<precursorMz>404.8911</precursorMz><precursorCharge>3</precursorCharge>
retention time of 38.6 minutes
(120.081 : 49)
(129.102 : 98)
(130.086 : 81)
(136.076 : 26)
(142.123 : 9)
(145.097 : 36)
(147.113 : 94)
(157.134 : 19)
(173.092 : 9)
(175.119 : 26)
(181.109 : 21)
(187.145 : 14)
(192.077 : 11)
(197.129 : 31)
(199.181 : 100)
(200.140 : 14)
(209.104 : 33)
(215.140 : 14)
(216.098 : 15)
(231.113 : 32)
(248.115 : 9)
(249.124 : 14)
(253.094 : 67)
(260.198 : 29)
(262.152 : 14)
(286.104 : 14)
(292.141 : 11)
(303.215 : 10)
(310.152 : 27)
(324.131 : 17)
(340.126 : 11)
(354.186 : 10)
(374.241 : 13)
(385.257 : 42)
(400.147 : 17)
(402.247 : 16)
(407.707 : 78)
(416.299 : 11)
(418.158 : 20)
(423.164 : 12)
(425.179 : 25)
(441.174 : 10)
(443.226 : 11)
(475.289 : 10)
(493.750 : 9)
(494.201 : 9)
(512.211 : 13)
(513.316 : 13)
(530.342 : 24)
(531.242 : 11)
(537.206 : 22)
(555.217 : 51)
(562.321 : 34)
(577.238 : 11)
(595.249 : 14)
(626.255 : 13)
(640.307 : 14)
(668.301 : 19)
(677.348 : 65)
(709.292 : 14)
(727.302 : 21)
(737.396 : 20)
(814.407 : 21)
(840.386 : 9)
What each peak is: y(1) +K (147.113); y(2) +I (260.198); y(3) +N (374.241); y(4) +T (475.289); y(5) +S (562.321); y(6) +D (677.348); y(7) +H (814.407); y(7) 2+ (407.707); y(8) 2+ +A (443.226); y(9) 2+ +T (493.750); y(1)-H2O (129.102); y(1)-NH3 (130.086); a(2) (199.181); int(TAH-H2O) (292.141); int(TAH) (310.152); int(AHD) (324.131); int(HDS) (340.126); int(DSTN) (418.158); int(TAHD) (425.179); int(HDST) (441.174)
Possible peptides:
- LITAHDSTNIK 99%
Mods: none; Chemical formula: C52H89N15O18; Calculated mass: 1211.6510 Da; Precursor error: +0.4 ppm; Intensity explained: 47%; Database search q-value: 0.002; Protein: Autotransporter beta-domain protein (HMPREF0397_0488, D5RBA3); Protein's organism: Fusobacterium nucleatum; Observed mass: 1211.651 Da

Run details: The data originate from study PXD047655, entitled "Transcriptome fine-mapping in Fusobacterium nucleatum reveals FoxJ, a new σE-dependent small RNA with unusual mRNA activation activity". The biological material was derived from Fusobacterium nucleatum subsp. nucleatum ATCC 23726. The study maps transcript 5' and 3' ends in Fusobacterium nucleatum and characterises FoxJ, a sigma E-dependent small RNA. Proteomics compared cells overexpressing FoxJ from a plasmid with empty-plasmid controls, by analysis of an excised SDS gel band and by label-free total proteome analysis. The proteins had been digested by trypsin. Precursors were fragmented using HCD; instrument: Orbitrap Fusion.